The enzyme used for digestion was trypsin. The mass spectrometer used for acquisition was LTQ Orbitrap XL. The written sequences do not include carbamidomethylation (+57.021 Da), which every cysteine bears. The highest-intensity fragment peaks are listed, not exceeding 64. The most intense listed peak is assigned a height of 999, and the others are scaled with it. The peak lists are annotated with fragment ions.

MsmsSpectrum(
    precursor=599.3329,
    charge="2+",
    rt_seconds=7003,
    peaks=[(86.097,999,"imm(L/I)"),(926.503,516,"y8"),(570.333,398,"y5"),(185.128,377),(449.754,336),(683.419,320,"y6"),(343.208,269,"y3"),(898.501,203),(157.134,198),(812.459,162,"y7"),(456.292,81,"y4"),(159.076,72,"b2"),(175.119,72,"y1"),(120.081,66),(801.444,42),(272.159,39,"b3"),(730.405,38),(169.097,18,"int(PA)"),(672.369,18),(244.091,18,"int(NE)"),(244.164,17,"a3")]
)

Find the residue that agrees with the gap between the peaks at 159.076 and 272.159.
The gap comes to 113.083. The residue that fits is leucine or isoleucine (L/I), residue mass 113.084.

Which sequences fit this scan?
TGINEINLPAR, secure

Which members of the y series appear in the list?
y1, y3, y4, y5, y6, y7 and y8.